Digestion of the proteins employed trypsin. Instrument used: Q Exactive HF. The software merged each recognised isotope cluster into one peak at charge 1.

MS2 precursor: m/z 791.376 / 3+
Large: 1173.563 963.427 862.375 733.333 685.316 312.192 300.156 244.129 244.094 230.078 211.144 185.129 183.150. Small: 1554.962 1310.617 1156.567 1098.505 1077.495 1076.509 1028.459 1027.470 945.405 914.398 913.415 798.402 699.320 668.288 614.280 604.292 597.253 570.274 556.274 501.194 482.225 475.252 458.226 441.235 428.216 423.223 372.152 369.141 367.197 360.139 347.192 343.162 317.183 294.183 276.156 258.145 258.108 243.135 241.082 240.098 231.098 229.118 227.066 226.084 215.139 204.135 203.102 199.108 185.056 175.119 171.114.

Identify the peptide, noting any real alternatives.
  ALDQQEIDNATPLTEEEQAEK [99%]

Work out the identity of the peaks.
171.114 internal-TP-CO, 183.150 internal-PL-CO, 185.129 b2, 199.108 internal-TP, 203.102 internal-TE-CO, 211.144 internal-PL, 215.139 internal-LT, 229.118 internal-LD, 230.078 internal-DN, 231.098 internal-TE, 240.098 internal-QE-H2O, 243.135 internal-EI, 244.094 internal-DQ, 258.108 internal-QE, 258.145 y2-H2O, 276.156 y2, 294.183 internal-TPL-H2O, 300.156 b3, 312.192 internal-TPL, 343.162 internal-IDN, 347.192 y3, 360.139 internal-TEE, 372.152 internal-DQQ, 428.216 b4, 441.235 internal-PLTE, 458.226 y4-NH3, 475.252 y4, 501.194 internal-DQQE, 556.274 b5, 570.274 internal-PLTEE, 604.292 y5, 668.288 b6-NH3, 685.316 b6, 699.320 internal-PLTEEE, 733.333 y6, 798.402 b7, 862.375 y7, 913.415 b8, 945.405 y8-H2O, 963.427 y8, 1027.470 b9, 1028.459 y18-NH3²⁺, 1076.509 y9, 1098.505 b10, 1173.563 y10